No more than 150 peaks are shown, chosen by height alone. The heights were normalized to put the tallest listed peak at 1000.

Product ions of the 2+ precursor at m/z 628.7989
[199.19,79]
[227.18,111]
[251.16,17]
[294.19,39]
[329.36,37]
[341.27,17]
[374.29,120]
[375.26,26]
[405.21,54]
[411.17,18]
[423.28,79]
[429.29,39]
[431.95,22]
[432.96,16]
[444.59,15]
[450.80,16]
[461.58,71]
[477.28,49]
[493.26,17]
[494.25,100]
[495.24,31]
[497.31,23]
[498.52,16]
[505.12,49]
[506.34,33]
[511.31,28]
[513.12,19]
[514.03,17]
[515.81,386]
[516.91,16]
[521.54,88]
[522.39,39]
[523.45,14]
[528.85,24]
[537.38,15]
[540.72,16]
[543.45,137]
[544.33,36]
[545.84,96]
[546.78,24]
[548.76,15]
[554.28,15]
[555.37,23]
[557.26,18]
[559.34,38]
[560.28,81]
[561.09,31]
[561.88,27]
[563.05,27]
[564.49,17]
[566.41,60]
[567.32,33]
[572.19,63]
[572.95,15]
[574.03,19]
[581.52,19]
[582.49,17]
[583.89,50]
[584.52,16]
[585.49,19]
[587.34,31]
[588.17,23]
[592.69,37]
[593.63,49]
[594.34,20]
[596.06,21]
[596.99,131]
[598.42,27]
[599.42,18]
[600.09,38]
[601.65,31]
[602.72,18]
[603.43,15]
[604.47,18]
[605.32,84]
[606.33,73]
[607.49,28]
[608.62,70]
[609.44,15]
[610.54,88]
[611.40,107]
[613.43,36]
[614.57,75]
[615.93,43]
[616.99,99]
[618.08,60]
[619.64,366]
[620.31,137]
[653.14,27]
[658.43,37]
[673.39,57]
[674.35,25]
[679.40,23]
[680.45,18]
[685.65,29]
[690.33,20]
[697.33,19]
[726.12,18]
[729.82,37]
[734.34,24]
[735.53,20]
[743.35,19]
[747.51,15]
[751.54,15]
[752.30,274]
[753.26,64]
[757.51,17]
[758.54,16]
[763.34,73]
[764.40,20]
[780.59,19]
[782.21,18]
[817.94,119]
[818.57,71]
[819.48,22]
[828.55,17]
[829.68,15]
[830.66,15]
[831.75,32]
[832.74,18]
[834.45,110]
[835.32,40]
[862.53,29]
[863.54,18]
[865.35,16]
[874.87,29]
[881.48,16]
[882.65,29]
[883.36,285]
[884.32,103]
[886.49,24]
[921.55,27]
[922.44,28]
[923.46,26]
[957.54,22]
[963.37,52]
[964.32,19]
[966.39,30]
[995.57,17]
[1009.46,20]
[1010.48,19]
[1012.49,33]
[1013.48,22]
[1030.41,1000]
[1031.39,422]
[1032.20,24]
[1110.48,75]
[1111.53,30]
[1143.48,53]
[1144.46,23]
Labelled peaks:
- 294.19: y2
- 423.28: y3
- 494.25: y4
- 752.30: y6
- 883.36: y7
- 1030.41: y8
- 515.81: y8^2
- 1143.48: y9
- 227.18: b2
- 374.29: b3
- 763.34: b6
- 834.45: b7
- 963.37: b8
- 1110.48: b9
- 405.21: y3-18
- 605.32: y5-18
- 734.34: y6-18
- 1012.49: y8-18
- 199.19: a2
- 619.64: p-18^2
- 375.26: b3+i
- 495.24: y4+i
- 753.26: y6+i
- 764.40: b6+i
- 835.32: b7+i
- 884.32: y7+i
- 964.32: b8+i
- 1031.39: y8+i
- 1111.53: b9+i
- 1144.46: y9+i
Match: ILFMEEAEM[Oxidation]K
Posterior probability: 99%
Alternative assignments: nothing close
Elemental formula: C55H89N11O18S2 | Calculated mass: 1255.5828 Da | Precursor error: +0.3 ppm | Share of listed intensity explained: 51% | Bond coverage: 8 of 9 | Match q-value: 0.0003 | Protein match: NAD(P)-binding domain-containing protein (KP509_10G087800, A0A8T2U710) | Residues: 271-280 | Protein's organism: Ceratopteris richardii | Observed mass: 1255.583 Da | Stretches of unproven order: none

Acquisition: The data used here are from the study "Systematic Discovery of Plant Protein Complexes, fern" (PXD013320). This one is from Ceratopteris richardii. Sample conditions: run type: fraction series; material: frond extract; extract: native extract, size exclusion chromatography. Protease: trypsin. Recorded on Orbitrap Fusion. Fragment masses are of low resolution, good to about 0.5 m/z.